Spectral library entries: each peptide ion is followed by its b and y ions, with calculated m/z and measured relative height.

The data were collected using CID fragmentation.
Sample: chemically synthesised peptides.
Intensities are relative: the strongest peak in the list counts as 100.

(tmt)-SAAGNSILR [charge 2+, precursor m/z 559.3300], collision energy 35
175.119   53.8 y1
244.663   2.5 y4++
288.203   15.0 y2
301.685   2.5 y5++
317.202   30.0 b1
330.195   3.8 y6++
365.714   3.8 y7++
388.239   31.2 b2
401.287   8.8 y3
459.276   30.0 b3
488.319   11.2 y4
516.298   21.3 b4
602.362   7.5 y5
630.341   25.0 b5
659.383   33.7 y6
717.373   66.3 b6
730.421   36.3 y7
801.458   47.5 y8
830.457   100.0 b7
943.541   91.3 b8

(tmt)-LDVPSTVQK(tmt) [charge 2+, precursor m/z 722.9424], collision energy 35
343.254   9.0 b1
376.276   10.0 y1
444.771   1.0 y6++
458.281   100.0 b2
504.334   13.0 y2
557.350   49.0 b3
603.403   6.0 y3
654.402   2.0 b4
704.450   5.0 y4
741.434   2.0 b5
791.482   5.0 y5
842.482   4.0 b6
888.535   95.0 y6
941.551   6.0 b7
987.604   48.0 y7
1069.609   7.0 b8
1102.631   15.0 y8

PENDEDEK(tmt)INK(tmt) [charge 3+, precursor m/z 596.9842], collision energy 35
227.103   9.0 b2
245.663   1.0 y2++
302.205   1.0 y3++
341.146   7.0 b3
376.276   16.0 y1
456.173   14.0 b4
480.834   24.0 y4++
490.319   45.0 y2
545.355   44.0 y5++
585.215   28.0 b5
602.869   6.0 y6++
603.403   19.0 y3
650.317   24.0 b9++
667.390   42.0 y7++
700.242   11.0 b6
707.338   11.0 b10++
724.904   25.0 y8++
781.925   100.0 y9++
829.285   3.0 b7
846.446   29.0 y10++
960.661   2.0 y4

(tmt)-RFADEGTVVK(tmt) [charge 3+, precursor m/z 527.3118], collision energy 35
193.639   1.0 b1++
267.173   1.0 b2++
302.692   3.0 b3++
338.234   1.0 y4++
360.206   100.0 b4++
376.276   31.0 y1
386.271   1.0 b1
424.727   19.0 b5++
453.238   7.0 b6++
475.344   56.0 y2
503.761   22.0 b7++
553.296   30.0 b8++
574.413   15.0 y3
602.830   13.0 b9++
604.377   2.0 b3
675.460   8.0 y4
719.404   3.0 b4
732.482   14.0 y5
848.446   1.0 b5
861.524   22.0 y6
905.468   1.0 b6
1006.516   4.0 b7
1105.584   2.0 b8

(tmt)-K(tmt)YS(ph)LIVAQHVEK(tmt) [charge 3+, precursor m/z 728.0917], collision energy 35
294.218   1.0 b1++
302.697   2.0 y3++
371.226   11.0 y4++
375.749   2.0 b2++
376.276   100.0 y1
435.256   2.0 y5++
459.249   1.0 b3++
470.774   10.0 y6++
505.318   46.0 y2
515.791   3.0 b4++
520.309   10.0 y7++
572.333   21.0 b5++
576.851   8.0 y8++
587.428   9.0 b1
604.387   45.0 y3
621.867   24.0 b6++
633.393   31.0 y9++
657.385   20.0 b7++
716.892   7.0 y10++
721.415   1.0 b8++
741.446   42.0 y4
750.491   7.0 b2
789.944   15.0 b9++
798.423   2.0 y11++
839.478   29.0 b10++
869.504   11.0 y5
904.000   5.0 b11++
917.490   2.0 b3
940.541   18.0 y6
1039.610   14.0 y7
1143.658   5.0 b5
1152.694   3.0 y8
1242.726   4.0 b6
1265.778   2.0 y9
1313.763   3.0 b7
1441.822   2.0 b8